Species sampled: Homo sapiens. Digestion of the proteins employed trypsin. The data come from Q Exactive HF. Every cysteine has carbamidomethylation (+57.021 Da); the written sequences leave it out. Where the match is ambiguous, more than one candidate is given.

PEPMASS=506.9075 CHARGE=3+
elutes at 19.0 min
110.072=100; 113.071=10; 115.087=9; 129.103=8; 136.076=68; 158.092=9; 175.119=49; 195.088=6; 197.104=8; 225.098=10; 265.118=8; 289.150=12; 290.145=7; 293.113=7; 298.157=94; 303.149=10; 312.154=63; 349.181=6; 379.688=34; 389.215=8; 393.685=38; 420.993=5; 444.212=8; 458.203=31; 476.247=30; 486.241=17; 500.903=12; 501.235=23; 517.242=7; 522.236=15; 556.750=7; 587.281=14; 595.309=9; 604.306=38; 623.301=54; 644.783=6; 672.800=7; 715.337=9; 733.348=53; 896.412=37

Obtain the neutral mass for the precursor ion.
Multiplying (m/z − 1.00728) by 3 gives a neutral mass of 1517.701 Da.

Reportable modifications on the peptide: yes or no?
The answer is no.

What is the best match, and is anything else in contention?
1. GRQGSHYEQSVDR (prob. 99%)

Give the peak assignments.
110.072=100 Imm-H; 113.071=10 ?; 115.087=9 ?; 129.103=8 ?; 136.076=68 Imm-Y; 158.092=9 y1-NH3; 175.119=49 y1; 195.088=6 ?; 197.104=8 b2-NH3; 225.098=10 internal-SH; 265.118=8 internal-YE-CO; 289.150=12 ?; 290.145=7 y2; 293.113=7 internal-YE; 298.157=94 ?; 303.149=10 b6-H2O++; 312.154=63 b6++; 349.181=6 ?; 379.688=34 ?; 389.215=8 y3; 393.685=38 b7++; 420.993=5 ?; 444.212=8 internal-EQSV; 458.203=31 b8++; 476.247=30 y4; 486.241=17 b5; 500.903=12 precursor-H2O+++; 501.235=23 precursor-NH3+++; 517.242=7 y8++; 522.236=15 b9++; 556.750=7 b10-H2O++; 587.281=14 y5-NH3; 595.309=9 a6; 604.306=38 y5; 623.301=54 b6; 644.783=6 y11-NH3++; 672.800=7 b12++; 715.337=9 y6-H2O; 733.348=53 y6; 896.412=37 y7

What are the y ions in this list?
y1, y2, y3, y4, y5, y6, y7 and y8.

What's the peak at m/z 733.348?
m/z 733.348 is identified as y6, representing the last 6 residues (EQSVDR), charge 1+.

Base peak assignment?
You are looking at Imm-H at m/z 110.072, which corresponds to the immonium ion of histidine.